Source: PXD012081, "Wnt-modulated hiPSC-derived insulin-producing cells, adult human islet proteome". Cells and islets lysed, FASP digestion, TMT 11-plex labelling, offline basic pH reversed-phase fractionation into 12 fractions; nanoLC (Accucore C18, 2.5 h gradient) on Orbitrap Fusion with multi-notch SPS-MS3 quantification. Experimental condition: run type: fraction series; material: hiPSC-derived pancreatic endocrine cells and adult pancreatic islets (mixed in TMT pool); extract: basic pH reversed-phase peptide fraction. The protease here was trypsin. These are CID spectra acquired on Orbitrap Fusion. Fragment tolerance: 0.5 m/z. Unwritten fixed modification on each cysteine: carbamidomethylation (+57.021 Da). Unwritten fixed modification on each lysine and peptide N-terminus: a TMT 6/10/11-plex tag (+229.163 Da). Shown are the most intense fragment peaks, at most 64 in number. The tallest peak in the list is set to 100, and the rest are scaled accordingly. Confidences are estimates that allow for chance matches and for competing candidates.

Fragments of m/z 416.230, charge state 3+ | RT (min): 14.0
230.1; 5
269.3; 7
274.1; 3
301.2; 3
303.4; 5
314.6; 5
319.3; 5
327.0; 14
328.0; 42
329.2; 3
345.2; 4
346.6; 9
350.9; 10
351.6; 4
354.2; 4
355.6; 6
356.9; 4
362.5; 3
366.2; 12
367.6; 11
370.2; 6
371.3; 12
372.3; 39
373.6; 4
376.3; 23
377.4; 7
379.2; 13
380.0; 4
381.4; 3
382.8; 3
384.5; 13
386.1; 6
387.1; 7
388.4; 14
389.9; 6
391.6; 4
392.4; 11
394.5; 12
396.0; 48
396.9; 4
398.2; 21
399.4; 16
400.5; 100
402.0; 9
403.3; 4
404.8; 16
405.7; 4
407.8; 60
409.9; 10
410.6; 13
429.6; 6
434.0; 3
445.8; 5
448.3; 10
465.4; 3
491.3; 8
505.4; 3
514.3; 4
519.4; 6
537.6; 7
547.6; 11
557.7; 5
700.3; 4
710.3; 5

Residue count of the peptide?
The peptide is 9 residues long.

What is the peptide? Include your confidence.
  HVAYVEGSR | 90%

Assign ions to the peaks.
| m/z | ion |
|---|---|
| 350.9 | b(4)(2+) |
| 367.6 | b(1) |
| 400.5 | b(5)(2+) |
| 410.6 | precursor-18(3+) |
| 537.6 | b(3) |
| 547.6 | y(5) |

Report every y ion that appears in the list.
y5.

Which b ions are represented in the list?
b1, b3, b4 and b5.

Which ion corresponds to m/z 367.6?
mz=367.6; ion=b(1); description=the first residue (H), charge 1+

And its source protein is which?
Serine/threonine-protein kinase VRK3 (VRK3, Q8IV63), residues 339 to 347.